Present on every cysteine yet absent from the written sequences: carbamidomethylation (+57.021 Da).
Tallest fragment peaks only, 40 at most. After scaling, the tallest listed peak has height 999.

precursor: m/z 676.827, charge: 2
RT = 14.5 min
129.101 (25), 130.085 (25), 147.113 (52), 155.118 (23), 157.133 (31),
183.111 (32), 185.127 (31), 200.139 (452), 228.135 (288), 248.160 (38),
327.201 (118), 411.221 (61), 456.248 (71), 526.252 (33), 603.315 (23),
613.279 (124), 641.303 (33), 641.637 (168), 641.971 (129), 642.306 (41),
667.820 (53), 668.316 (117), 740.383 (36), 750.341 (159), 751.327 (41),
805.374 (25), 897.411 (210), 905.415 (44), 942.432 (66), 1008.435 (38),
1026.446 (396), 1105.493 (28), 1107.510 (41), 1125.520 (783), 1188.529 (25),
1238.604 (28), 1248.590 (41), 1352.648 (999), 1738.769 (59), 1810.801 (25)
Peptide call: NIVEFHSDYTK
Certainty: 0.99
Lower-ranked matches: none
PTMs: none
Chemical formula: C61H89N15O20
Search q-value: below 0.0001
Observed mass: 1351.639 Da
Explained peaks: 147.113 is y1 | 248.160 is y2 | 411.221 is y3 | 526.252 is y4 | 613.279 is y5 | 750.341 is y6 | 897.411 is y7 | 1026.446 is y8 | 1125.520 is y9 | 1238.604 is y10 | 228.135 is b2 | 327.201 is b3 | 456.248 is b4 | 603.315 is b5 | 740.383 is b6 | 942.432 is b8 | 1105.493 is b9 | 129.101 is y1-H2O | 130.085 is y1-NH3 | 1008.435 is y8-H2O | 1107.510 is y9-H2O | 1188.529 is b10-H2O | 200.139 is a2 | 667.820 is precursor-H2O 2+ | 668.316 is precursor-NH3 2+ | 1352.648 is precursor

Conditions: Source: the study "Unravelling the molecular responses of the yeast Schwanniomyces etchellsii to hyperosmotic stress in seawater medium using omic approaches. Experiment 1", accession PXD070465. Proteins were cut into peptides with trypsin. Tandem mass spectra were obtained on TripleTOF 6600+.